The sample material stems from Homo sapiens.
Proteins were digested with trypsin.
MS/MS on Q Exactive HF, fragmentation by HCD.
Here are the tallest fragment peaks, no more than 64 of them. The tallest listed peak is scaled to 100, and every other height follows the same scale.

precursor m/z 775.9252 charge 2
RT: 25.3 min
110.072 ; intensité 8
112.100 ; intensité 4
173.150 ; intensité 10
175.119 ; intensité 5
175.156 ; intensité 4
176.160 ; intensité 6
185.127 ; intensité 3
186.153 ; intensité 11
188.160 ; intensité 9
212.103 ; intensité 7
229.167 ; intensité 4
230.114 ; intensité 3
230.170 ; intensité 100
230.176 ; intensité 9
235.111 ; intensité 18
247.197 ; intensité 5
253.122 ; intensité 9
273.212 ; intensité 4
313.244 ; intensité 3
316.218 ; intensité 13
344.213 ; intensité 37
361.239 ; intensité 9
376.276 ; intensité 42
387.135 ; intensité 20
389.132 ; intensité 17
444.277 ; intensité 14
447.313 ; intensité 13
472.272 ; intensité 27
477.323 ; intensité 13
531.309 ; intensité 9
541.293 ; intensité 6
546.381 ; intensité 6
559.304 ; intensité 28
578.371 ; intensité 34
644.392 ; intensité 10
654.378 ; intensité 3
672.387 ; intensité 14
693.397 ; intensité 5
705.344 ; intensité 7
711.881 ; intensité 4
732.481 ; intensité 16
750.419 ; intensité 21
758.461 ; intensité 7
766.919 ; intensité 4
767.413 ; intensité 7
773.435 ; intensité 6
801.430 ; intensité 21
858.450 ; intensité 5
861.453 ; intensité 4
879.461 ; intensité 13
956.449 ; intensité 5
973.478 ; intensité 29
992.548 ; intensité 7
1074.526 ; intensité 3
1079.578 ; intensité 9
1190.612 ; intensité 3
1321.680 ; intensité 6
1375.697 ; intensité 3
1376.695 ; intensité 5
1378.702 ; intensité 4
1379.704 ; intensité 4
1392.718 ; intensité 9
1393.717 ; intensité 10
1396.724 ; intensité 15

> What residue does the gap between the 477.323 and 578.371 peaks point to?
The separation is 101.048, consistent with threonine (T) at residue mass 101.048.

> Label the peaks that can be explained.
mz,ion
376.276,y1
477.323,y2
578.371,y3
693.397,y4
750.419,y5
879.461,y6
992.548,y7
1079.578,y8
344.213,b1
472.272,b2
559.304,b3
672.387,b4
801.430,b5
858.450,b6
973.478,b7
1074.526,b8
861.453,y6-H2O
1190.612,y9-NH3
541.293,b3-H2O
654.378,b4-H2O
956.449,b7-NH3
316.218,a1
444.277,a2
531.309,a3
644.392,a4
773.435,a5
766.919,precursor-H2O 2+
767.413,precursor-NH3 2+
230.170,tag ion

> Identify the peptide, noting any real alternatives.
(tmt)-NQSLEGDTTK(tmt)
ID confidence: confident, 99%
Alternatives: none

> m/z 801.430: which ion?
What appears at m/z 801.430 is b5, namely the first 5 residues (NQSLE), charge 1+.

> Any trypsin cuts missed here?
The peptide contains none.

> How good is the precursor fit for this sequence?
The theoretical value, m/z 775.9249, yields a relative error of +0.3 ppm.

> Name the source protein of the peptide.
DNA mismatch repair protein Mlh1 (MLH1, P40692), residues 444 to 453.